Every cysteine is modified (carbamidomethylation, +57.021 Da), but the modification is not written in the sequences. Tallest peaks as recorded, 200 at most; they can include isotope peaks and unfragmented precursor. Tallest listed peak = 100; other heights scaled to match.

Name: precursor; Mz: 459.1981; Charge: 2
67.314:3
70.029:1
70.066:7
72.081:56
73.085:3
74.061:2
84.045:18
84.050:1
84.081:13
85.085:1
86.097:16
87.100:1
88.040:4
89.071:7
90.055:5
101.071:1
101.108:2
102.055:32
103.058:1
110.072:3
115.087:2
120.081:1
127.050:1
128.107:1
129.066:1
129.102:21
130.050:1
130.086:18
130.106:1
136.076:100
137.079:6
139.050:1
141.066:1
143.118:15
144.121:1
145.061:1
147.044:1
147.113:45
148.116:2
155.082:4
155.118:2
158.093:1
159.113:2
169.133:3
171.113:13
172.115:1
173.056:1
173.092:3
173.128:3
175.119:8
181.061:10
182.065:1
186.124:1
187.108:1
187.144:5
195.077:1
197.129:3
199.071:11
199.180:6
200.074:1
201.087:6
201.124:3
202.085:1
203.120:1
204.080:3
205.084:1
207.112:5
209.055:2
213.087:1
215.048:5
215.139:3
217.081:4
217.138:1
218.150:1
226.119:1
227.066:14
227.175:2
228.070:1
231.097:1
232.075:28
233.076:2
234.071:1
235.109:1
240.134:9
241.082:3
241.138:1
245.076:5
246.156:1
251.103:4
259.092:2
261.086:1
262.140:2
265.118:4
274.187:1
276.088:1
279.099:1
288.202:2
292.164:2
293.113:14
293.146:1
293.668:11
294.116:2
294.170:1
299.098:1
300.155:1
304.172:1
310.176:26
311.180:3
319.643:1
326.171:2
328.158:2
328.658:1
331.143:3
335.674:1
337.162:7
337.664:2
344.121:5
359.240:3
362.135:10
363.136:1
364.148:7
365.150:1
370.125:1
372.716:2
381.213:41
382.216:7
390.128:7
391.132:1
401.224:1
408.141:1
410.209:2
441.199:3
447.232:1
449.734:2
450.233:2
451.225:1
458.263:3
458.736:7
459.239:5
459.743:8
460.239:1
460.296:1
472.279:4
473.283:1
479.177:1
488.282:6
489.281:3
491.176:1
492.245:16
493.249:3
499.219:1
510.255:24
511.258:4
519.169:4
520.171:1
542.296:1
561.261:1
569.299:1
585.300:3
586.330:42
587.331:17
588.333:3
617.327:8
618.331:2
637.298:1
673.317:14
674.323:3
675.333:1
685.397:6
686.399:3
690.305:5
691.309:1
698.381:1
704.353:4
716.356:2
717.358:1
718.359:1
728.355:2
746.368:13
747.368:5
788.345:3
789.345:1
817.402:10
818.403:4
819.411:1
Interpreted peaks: 147.113 -> y1, 310.176 -> y2, 381.213 -> y3, 510.255 -> y4, 673.317 -> y5, 337.162 -> y5++, 788.345 -> y6, 245.076 -> b2, 408.141 -> b3, 129.102 -> y1-H2O, 130.086 -> y1-NH3, 292.164 -> y2-H2O, 293.146 -> y2-NH3, 492.245 -> y4-H2O, 328.158 -> y5-H2O++, 227.066 -> b2-H2O, 390.128 -> b3-H2O, 519.169 -> b4-H2O, 102.055 -> a1, 217.081 -> a2, 173.092 -> internal EA-CO, 201.087 -> internal EA, 207.112 -> internal AY-CO, 235.109 -> internal AY, 251.103 -> internal DY-CO, 265.118 -> internal YE-CO, 279.099 -> internal DY, 293.113 -> internal YE, 364.148 -> internal YEA, 479.177 -> internal DYEA, 84.045 -> imm. E-H2O, 84.081 -> imm. K-NH3, 88.040 -> imm. D, 101.108 -> imm. K, 136.076 -> imm. Y, 85.085 -> imm. K-NH3 isotope, 103.058 -> a1 isotope, 130.106 -> y1-H2O isotope, 137.079 -> imm. Y isotope, 148.116 -> y1 isotope, 228.070 -> b2-H2O isotope, 294.116 -> internal YE isotope, 311.180 -> y2 isotope, 328.658 -> y5-H2O++ isotope, 337.664 -> y5++ isotope, 365.150 -> internal YEA isotope, 382.216 -> y3 isotope, 391.132 -> b3-H2O isotope, 493.249 -> y4-H2O isotope, 511.258 -> y4 isotope, 520.171 -> b4-H2O isotope, 674.323 -> y5 isotope, 789.345 -> y6 isotope
Proposed sequence: EDYEAYK (very strong, 99%)
PTMs: none
Molecular formula: C41H56N8O16
Error: +0.2 ppm
Explained intensity: 50%
Backbone bonds with an ion: 6 of 6
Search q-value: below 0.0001
Apparently also in the isolation window: ACVPGASVR (2+, m/z 458.74): 175.119 -> y1, 232.075 -> b2, 274.187 -> y2, 331.143 -> b3, 489.281 -> y5, 586.330 -> y6, 685.397 -> y7

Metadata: Origin (species): Nezara viridula. Recorded for this sample: material: salivary glands; sex and stage: mature female; extract: soluble protein extract, trypsin digest. Proteolytic enzyme: trypsin. Mass spectrometer used: Q Exactive Plus.